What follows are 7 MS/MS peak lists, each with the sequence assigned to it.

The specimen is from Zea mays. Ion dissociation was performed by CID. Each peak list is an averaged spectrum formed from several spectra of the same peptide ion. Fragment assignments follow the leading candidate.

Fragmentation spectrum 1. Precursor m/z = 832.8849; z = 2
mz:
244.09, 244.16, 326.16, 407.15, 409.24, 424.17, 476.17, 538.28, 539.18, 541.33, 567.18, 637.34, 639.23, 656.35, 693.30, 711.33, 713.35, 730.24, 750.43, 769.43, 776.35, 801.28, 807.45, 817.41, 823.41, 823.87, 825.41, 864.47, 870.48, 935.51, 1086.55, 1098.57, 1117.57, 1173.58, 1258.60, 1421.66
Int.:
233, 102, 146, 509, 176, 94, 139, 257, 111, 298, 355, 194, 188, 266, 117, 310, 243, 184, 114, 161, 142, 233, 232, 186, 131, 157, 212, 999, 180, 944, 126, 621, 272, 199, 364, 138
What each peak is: 409.24 -> y3 | 538.28 -> y4 | 637.34 -> y5 | 750.43 -> y6 | 807.45 -> y7 | 864.47 -> y8 | 935.51 -> y9 | 1098.57 -> y10 | 1258.60 -> y11 | 1421.66 -> y12 | 711.33 -> y12²⁺ | 244.09 -> b2 | 407.15 -> b3 | 567.18 -> b4 | 730.24 -> b5 | 801.28 -> b6 | 539.18 -> a4 | 823.87 -> prec-H2O²⁺
Suggested sequence: NEYC[Carbamidomethyl]YAGGLVEYVK
Probability: 99%
Explained intensity: 66%

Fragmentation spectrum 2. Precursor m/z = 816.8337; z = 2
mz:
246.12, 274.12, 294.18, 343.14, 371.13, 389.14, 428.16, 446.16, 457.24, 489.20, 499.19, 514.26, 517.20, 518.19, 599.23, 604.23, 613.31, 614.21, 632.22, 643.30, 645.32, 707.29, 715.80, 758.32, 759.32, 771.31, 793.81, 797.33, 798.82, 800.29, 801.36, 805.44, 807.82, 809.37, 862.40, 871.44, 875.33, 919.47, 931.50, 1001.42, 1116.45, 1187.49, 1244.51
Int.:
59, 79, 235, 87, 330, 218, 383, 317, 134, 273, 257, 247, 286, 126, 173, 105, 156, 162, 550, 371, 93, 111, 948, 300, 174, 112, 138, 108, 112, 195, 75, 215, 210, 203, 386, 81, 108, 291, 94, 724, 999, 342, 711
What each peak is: 294.18 -> y2 | 457.24 -> y3 | 514.26 -> y4 | 643.30 -> y5 | 758.32 -> y6 | 1001.42 -> y8 | 1116.45 -> y9 | 1187.49 -> y10 | 1244.51 -> y11 | 715.80 -> y12²⁺ | 759.32 -> y13²⁺ | 389.14 -> b3 | 446.16 -> b4 | 517.20 -> b5 | 632.22 -> b6 | 875.33 -> b8 | 707.29 -> y12-NH3²⁺ | 371.13 -> b3-H2O | 428.16 -> b4-H2O | 499.19 -> b5-H2O | 614.21 -> b6-H2O | 800.29 -> b7-H2O | 489.20 -> a5 | 604.23 -> a6 | 807.82 -> prec-H2O²⁺ | 246.12 -> int SW-CO | 274.12 -> int SW
Suggested sequence: N[Deamidated]SWGADWGDEGYFK
Probability: 99%
Explained intensity: 78%
Source protein: Cysteine proteinase 2 (CCP2, Q10717)
Organism: Zea mays

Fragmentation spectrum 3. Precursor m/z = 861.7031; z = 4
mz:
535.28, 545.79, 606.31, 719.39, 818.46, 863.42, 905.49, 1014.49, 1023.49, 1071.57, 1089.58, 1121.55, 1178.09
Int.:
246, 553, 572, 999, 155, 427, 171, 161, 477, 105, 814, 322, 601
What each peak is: 535.28 -> y5 | 606.31 -> y6 | 719.39 -> y7 | 818.46 -> y8 | 905.49 -> y9 | 1089.58 -> y11 | 1023.49 -> b18²⁺ | 1121.55 -> b20²⁺ | 1178.09 -> b21²⁺ | 1071.57 -> y11-H2O | 1014.49 -> b18-H2O²⁺
Suggested sequence: LTSKPNESLYEQKPEETAPVLPSSVIASTTAR
Probability: 90%
Explained intensity: 83%

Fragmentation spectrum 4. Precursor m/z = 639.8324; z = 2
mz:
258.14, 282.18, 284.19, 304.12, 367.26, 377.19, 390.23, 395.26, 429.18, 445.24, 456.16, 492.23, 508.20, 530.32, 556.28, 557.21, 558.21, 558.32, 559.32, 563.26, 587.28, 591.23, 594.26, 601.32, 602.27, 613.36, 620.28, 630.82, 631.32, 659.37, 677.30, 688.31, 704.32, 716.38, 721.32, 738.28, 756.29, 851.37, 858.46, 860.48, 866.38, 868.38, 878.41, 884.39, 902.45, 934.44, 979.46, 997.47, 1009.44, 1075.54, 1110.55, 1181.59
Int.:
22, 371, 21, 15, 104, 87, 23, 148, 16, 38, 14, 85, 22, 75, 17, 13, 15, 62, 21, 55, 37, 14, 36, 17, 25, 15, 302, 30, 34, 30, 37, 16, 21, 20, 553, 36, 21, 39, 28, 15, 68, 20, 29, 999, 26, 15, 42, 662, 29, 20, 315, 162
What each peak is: 377.19 -> y3 | 492.23 -> y4 | 563.26 -> y5 | 620.28 -> y6 | 721.32 -> y7 | 884.39 -> y8 | 997.47 -> y9 | 1110.55 -> y10 | 1181.59 -> y11 | 282.18 -> b3 | 395.26 -> b4 | 558.32 -> b5 | 659.37 -> b6 | 716.38 -> b7 | 902.45 -> b9 | 258.14 -> y2-H2O | 602.27 -> y6-H2O | 866.38 -> y8-H2O | 979.46 -> y9-H2O | 367.26 -> a4 | 530.32 -> a5 | 630.82 -> prec-H2O²⁺ | 631.32 -> prec-NH3²⁺ | 390.23 -> int IIY | 559.32 -> b5 13C
Suggested sequence: PAIIYTGADTEK
Probability: 99%
Explained intensity: 88%

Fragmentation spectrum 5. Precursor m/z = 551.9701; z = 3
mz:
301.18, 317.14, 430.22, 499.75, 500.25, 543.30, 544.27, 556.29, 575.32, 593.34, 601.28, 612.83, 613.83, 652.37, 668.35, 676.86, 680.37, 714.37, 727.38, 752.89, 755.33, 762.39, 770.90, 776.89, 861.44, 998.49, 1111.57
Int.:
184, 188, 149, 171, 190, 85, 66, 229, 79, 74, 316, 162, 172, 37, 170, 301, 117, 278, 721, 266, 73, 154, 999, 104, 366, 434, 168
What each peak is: 301.18 -> y3 | 601.28 -> y6 | 714.37 -> y7 | 861.44 -> y8 | 998.49 -> y9 | 499.75 -> y9²⁺ | 1111.57 -> y10 | 556.29 -> y10²⁺ | 676.86 -> y12²⁺ | 727.38 -> y13²⁺ | 770.90 -> y14²⁺ | 430.22 -> b4 | 543.30 -> b5 | 612.83 -> b11²⁺ | 762.39 -> y14-NH3²⁺ | 668.35 -> b12-H2O²⁺ | 317.14 -> int STQ | 500.25 -> y9²⁺ 13C
Suggested sequence: LSTQILHFLGNEGPK
Probability: 99%
Explained intensity: 84%

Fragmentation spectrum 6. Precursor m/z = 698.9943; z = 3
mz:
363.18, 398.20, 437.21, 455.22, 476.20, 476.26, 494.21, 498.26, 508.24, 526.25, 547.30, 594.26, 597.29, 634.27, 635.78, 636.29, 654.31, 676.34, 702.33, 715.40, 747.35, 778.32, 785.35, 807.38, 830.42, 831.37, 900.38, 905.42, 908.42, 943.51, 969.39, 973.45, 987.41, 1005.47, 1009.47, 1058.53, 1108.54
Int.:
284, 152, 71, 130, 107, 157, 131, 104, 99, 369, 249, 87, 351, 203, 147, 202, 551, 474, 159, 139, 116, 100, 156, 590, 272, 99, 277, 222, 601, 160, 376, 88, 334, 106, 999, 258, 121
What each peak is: 363.18 -> y3 | 476.26 -> y4 | 547.30 -> y5 | 676.34 -> y6 | 807.38 -> y7 | 908.42 -> y8 | 1009.47 -> y9 | 1108.54 -> y10 | 398.20 -> b5 | 455.22 -> b6 | 526.25 -> b7 | 597.29 -> b8 | 654.31 -> b9 | 785.35 -> b10 | 900.38 -> b11 | 987.41 -> b12 | 437.21 -> b6-H2O | 508.24 -> b7-H2O | 636.29 -> b9-H2O | 969.39 -> b12-H2O | 498.26 -> a7
Suggested sequence: PASAAGAAGMDSVTTMEAISEK
Probability: 99%
Explained intensity: 74%

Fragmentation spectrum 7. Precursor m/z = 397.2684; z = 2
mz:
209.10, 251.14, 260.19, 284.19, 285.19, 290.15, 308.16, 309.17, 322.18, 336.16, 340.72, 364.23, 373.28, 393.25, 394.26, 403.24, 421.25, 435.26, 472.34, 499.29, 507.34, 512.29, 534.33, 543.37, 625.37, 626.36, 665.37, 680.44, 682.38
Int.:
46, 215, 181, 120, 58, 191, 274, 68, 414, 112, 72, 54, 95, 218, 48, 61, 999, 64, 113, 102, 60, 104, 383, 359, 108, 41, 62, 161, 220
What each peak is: 260.19 -> y2 | 373.28 -> y3 | 472.34 -> y4 | 543.37 -> y5 | 680.44 -> y6 | 340.72 -> y6²⁺ | 251.14 -> b2 | 322.18 -> b3 | 421.25 -> b4 | 534.33 -> b5 | 403.24 -> b4-H2O | 393.25 -> a4 | 209.10 -> int HA | 284.19 -> int AVI | 308.16 -> int HAV | 309.17 -> int HAV 13C | 394.26 -> a4 13C
Suggested sequence: LHAVIIK
Probability: 99%
Explained intensity: 77%